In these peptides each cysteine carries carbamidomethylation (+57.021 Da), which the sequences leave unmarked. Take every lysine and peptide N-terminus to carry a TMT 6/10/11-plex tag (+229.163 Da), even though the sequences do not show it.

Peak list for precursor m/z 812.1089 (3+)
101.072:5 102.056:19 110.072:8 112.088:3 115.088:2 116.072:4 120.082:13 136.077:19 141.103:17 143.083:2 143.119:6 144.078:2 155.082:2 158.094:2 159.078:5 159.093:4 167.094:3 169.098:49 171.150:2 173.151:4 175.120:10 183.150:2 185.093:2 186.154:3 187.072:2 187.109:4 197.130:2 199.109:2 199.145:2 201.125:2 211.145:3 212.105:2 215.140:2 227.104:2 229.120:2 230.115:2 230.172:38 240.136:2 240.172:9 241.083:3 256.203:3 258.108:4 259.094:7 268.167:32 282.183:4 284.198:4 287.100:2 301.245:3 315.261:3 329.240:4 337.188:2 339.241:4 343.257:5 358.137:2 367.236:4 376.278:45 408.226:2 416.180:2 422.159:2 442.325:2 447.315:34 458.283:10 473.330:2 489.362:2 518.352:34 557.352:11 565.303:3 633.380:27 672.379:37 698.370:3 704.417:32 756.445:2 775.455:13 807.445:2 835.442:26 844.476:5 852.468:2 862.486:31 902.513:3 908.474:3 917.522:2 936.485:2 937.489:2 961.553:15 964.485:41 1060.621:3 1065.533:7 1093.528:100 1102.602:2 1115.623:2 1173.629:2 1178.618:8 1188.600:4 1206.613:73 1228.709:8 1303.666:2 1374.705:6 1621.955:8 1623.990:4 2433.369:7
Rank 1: IDVDYEELPAVVSAADAAK (prob. 0.99)
Modified residues: only the fixed ones
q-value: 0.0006
Taxon: Cupriavidus necator
Precursor neutral mass: 2433.305 Da
Stretches of unproven order: none
Fragment annotation: b7+ (1093.528), b8+ (1206.613), int(PA) (169.098), y1+ (376.278), b6+ (964.485), whole tag (230.172), b4+ (672.379), y3+ (518.352), y2+ (447.315), y5+ (704.417), int(PAV) (268.167), y7+ (862.486), y4+ (633.380), b5+ (835.442), E immonium (102.056), Y immonium (136.077), int(PA-CO) (141.103), y8+ (961.553), y6+ (775.455), b3+ (557.352), b2+ (458.283), y11+ (1228.709), a8+ (1178.618), int(EE) (259.094), a7+ (1065.533), b10+ (1374.705), b1+ (343.257), int(SA) (159.078), y7-H2O+ (844.476), b8-H2O+ (1188.600), int(PAVV) (367.236), int(VS) (187.109), int(AAD) (258.108), int(LPA) (282.183), int(LP) (211.145), y9+ (1060.621), int(EE-H2O) (241.083), a1+ (315.261), int(AD) (187.072), int(LP-CO) (183.150), a5+ (807.445), int(VV-CO) (171.150), b9+ (1303.666), int(AA-CO) (115.088), int(YEE) (422.159), int(SAA-H2O) (212.105), int(AA) (143.083), int(VV) (199.145), int(SAA) (230.115), a6+ 13C (937.489), a6+ (936.485)

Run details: Organism of origin: Cupriavidus necator H16. The sample: strain: H16; material: cells. The digesting enzyme was trypsin. The mass spectrometer was Q Exactive. Fragment peaks have been charge-reduced to 1+ wherever their charge could be determined.